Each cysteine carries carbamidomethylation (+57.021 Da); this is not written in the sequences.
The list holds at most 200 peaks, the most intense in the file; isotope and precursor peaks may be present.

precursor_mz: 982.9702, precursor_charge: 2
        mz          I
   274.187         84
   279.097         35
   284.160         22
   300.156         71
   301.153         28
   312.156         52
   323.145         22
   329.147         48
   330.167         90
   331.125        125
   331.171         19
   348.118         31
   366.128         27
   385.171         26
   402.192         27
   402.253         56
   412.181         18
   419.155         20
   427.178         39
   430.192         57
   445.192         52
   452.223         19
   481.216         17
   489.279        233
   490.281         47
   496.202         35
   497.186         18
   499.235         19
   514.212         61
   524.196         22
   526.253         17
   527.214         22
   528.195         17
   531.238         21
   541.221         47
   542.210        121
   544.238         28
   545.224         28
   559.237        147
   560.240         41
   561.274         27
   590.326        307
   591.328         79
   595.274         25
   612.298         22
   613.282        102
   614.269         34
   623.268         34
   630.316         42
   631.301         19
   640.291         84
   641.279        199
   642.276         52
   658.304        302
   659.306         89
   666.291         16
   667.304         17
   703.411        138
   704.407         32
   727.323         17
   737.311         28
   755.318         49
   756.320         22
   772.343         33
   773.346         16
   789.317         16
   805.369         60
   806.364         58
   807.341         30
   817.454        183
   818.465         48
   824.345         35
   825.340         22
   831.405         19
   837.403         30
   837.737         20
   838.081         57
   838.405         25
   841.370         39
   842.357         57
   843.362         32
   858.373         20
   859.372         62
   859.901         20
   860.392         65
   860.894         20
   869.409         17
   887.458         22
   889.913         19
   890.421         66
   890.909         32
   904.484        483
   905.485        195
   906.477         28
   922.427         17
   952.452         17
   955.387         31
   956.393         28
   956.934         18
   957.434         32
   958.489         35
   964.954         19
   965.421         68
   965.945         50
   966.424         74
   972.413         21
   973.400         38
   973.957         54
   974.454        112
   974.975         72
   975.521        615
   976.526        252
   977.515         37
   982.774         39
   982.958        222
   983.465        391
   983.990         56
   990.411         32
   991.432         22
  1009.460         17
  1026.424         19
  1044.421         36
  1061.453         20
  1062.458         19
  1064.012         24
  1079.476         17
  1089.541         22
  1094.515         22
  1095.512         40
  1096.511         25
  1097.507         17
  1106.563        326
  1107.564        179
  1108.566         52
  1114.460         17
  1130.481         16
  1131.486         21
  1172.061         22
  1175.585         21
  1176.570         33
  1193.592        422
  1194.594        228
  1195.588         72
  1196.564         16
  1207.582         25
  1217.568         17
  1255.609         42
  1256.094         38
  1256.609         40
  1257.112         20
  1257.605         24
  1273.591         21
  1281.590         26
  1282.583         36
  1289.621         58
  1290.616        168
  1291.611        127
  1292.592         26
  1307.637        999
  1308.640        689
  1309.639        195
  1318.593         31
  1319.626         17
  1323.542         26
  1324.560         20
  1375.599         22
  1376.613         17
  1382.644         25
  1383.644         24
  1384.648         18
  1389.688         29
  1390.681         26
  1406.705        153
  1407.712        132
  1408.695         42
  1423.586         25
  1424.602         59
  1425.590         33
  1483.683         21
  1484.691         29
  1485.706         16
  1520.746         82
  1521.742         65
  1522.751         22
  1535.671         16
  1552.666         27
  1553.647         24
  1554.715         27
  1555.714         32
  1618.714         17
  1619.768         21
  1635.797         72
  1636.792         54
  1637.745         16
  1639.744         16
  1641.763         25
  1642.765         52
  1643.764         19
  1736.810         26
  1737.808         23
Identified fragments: 274.187 = y2 | 489.279 = y4 | 590.326 = y5 | 703.411 = y6 | 817.454 = y7 | 904.484 = y8 | 975.521 = y9 | 1106.563 = y10 | 1193.592 = y11 | 1307.637 = y12 | 1406.705 = y13 | 1520.746 = y14 | 1736.810 = y16 | 330.167 = b3 | 445.192 = b4 | 559.237 = b5 | 658.304 = b6 | 772.343 = b7 | 859.372 = b8 | 990.411 = b9 | 1061.453 = b10 | 1375.599 = b13 | 887.458 = y8-NH3 | 958.489 = y9-NH3 | 1089.541 = y10-NH3 | 1175.585 = y11-H2O | 1176.570 = y11-NH3 | 1289.621 = y12-H2O | 1290.616 = y12-NH3 | 1389.688 = y13-NH3 | 859.901 = y16-H2O^2+ | 860.392 = y16-NH3^2+ | 312.156 = b3-H2O | 427.178 = b4-H2O | 541.221 = b5-H2O | 542.210 = b5-NH3 | 640.291 = b6-H2O | 641.279 = b6-NH3 | 755.318 = b7-NH3 | 841.370 = b8-H2O | 842.357 = b8-NH3 | 972.413 = b9-H2O | 973.400 = b9-NH3 | 1044.421 = b10-NH3 | 1130.481 = b11-H2O | 531.238 = a5 | 973.957 = precursor-H2O^2+ | 974.454 = precursor-NH3^2+ | 301.153 = int VNS | 329.147 = int DNV | 331.125 = int TDN | 430.192 = int TDNV | 331.171 = b3 isotope | 490.281 = y4 isotope | 560.240 = b5 isotope | 591.328 = y5 isotope | 659.306 = b6 isotope | 756.320 = b7-NH3 isotope | 773.346 = b7 isotope | 818.465 = y7 isotope | 843.362 = b8-NH3 isotope | 860.894 = y16-NH3^2+ isotope | 905.485 = y8 isotope | 976.526 = y9 isotope | 1062.458 = b10 isotope | 1107.564 = y10 isotope | 1108.566 = y10 2nd isotope | 1131.486 = b11-H2O isotope | 1194.594 = y11 isotope | 1195.588 = y11 2nd isotope | 1291.611 = y12-NH3 isotope | 1308.640 = y12 isotope | 1309.639 = y12 2nd isotope | 1376.613 = b13 isotope | 1390.681 = y13-NH3 isotope | 1407.712 = y13 isotope | 1521.742 = y14 isotope | 1522.751 = y14 2nd isotope | 1737.808 = y16 isotope
Top candidate: DLTDNVNSMASNLTSQVR (confidence 99%)
PTMs: none
Chemical formula: C78H133N25O32S
Calculated monoisotopic mass: 1963.9269 Da
Precursor error: -0.5 ppm
Matched intensity: 69%
Bond coverage: 14 of 17
Stretches of unproven order: D1-L2, S15-Q16, V17-R18

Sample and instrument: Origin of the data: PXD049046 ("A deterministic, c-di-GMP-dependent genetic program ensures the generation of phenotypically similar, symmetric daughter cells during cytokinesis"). The sample was taken from Myxococcus xanthus. Recorded for this sample: material: cells; treatment: biotin 100 µM and cephalexin 35 µg/ml; time: 4 h; medium: 1% CTT liquid medium; extract: streptavidin enrichment of biotinylated proteins, on-bead tryptic digest. Protease: trypsin. MS2 spectra: HCD, acquired on Orbitrap Exploris 480.